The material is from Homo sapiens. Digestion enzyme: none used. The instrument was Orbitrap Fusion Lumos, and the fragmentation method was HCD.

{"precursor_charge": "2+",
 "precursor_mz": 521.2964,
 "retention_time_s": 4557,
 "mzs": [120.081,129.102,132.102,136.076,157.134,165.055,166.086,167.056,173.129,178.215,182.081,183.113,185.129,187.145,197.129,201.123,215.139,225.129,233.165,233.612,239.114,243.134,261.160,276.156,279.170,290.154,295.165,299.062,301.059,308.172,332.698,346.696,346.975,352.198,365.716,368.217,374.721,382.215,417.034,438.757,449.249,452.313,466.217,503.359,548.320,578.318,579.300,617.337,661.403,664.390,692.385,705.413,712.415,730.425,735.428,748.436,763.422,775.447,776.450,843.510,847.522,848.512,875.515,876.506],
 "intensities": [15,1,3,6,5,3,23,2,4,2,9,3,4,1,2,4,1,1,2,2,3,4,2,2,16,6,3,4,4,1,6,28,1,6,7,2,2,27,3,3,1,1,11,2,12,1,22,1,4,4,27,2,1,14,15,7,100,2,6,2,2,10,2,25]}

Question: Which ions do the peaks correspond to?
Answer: 120.08 immonium F; 157.13 int(LA-CO); 166.09 y(1); 185.13 int(LA); 233.61 b(4)^2; 261.16 y(2)-H2O; 276.16 b(2)-H2O; 279.17 y(2); 290.15 b(5)^2; 346.70 b(6)^2; 382.22 b(7)^2; 438.76 b(8)^2; 466.22 b(4); 579.30 b(5); 664.39 a(6); 692.39 b(6); 735.43 a(7); 763.42 b(7); 848.51 a(8); 876.51 b(8)

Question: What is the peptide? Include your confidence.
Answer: RHGDILALF, probability 0.99

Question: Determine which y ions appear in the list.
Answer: y1 and y2.